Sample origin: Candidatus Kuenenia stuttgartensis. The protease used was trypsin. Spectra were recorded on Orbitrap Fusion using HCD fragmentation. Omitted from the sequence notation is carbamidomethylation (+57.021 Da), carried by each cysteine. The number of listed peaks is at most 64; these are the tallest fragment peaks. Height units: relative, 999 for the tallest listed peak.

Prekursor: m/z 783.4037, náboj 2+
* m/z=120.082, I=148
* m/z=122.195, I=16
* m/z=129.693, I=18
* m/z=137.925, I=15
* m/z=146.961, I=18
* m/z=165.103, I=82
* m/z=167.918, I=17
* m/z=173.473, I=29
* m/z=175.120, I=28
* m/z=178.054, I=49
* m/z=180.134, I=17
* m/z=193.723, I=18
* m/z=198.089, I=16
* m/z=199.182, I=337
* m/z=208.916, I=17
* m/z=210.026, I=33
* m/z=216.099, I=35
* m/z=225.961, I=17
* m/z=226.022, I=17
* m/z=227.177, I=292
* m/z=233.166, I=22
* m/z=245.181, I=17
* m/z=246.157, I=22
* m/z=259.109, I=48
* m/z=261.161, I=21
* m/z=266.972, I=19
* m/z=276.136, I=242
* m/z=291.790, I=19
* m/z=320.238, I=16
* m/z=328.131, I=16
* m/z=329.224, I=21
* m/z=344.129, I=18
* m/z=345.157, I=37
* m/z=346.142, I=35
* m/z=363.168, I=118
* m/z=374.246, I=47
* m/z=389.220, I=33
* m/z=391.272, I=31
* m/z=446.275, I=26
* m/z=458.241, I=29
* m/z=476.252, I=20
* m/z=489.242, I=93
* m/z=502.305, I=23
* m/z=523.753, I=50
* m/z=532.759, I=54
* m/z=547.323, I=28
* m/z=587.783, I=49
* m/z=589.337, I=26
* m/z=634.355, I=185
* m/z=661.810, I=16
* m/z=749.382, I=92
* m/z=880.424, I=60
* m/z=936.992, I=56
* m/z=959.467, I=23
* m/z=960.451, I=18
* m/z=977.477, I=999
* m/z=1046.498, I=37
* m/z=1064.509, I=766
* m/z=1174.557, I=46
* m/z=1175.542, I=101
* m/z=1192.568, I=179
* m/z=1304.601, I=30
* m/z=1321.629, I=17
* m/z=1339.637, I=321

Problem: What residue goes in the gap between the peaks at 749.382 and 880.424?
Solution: They sit 131.042 apart, and that matches methionine (M) (residue mass 131.040).

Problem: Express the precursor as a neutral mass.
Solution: 1564.793 Da, calculated as (m/z − 1.00728) × 2.

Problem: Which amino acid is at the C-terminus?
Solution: Arginine [R].

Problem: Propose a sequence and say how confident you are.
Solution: IIFQSPMDSTSLAR
Reliability: secure

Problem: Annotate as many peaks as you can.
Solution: [(120.082, "imm(F)"), (175.120, "y1"), (198.089, "internal QS-H2O"), (199.182, "a2"), (216.099, "internal QS"), (227.177, "b2"), (233.166, "internal IF-CO"), (246.157, "y2"), (261.161, "internal IF"), (276.136, "internal FQ"), (344.129, "internal PMD"), (345.157, "internal FQS-H2O"), (363.168, "internal FQS"), (374.246, "b3"), (389.220, "internal IFQ"), (446.275, "y4"), (476.252, "internal IFQS"), (489.242, "y9^2"), (502.305, "b4"), (523.753, "y10-H2O^2"), (532.759, "y10^2"), (547.323, "y5"), (587.783, "y11-H2O^2"), (589.337, "b5"), (634.355, "y6"), (661.810, "y12-NH3^2"), (749.382, "y7"), (880.424, "y8"), (959.467, "y9-H2O"), (960.451, "y9-NH3"), (977.477, "y9"), (1046.498, "y10-H2O"), (1064.509, "y10"), (1174.557, "y11-H2O"), (1175.542, "y11-NH3"), (1192.568, "y11"), (1321.629, "y12-H2O"), (1339.637, "y12")]

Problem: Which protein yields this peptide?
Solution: S-layer protein (KsCSTR_09970, A0A6G7GLF5, Kuenenia stuttgartiensis), residues 728 to 741.

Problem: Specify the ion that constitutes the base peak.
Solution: The ion at m/z 977.477 is y9, corresponding to the last 9 residues (PMDSTSLAR), charge 1+.